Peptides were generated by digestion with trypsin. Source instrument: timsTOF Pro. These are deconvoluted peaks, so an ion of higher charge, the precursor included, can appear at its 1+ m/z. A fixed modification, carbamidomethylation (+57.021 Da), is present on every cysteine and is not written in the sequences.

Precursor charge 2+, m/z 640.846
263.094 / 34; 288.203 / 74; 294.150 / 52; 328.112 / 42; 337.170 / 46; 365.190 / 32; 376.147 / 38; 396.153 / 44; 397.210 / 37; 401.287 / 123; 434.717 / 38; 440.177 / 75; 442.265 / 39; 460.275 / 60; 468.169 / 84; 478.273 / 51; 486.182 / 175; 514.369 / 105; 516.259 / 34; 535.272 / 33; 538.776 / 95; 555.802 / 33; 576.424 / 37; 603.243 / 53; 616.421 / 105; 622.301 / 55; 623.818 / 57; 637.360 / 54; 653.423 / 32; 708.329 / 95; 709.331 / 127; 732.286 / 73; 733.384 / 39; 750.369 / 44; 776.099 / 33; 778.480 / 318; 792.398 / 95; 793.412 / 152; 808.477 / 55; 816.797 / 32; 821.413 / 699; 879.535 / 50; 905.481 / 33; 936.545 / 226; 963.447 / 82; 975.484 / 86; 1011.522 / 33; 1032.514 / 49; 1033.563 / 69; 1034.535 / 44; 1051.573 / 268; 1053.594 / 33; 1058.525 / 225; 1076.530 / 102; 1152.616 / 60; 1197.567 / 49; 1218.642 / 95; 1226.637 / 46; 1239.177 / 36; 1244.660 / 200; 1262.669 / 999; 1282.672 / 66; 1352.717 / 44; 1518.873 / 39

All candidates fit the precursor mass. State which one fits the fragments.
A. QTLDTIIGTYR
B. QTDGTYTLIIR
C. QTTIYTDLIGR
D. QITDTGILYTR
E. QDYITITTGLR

B. b and y ions matched: 2 for A, 8 for B, 2 for C, 1 for D and 2 for E.

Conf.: 99%
Fragment assignments: 778.480 [y6] | 1051.573 [y9] | 936.545 [y8] | 486.182 [b5-17] | 401.287 [y3] | 514.369 [y4] | 975.484 [b9-18] | 288.203 [y2] | 1033.563 [y9-18] | 1152.616 [y10] | 879.535 [y7] | 1034.535 [y9-17] | 328.112 [b3-17]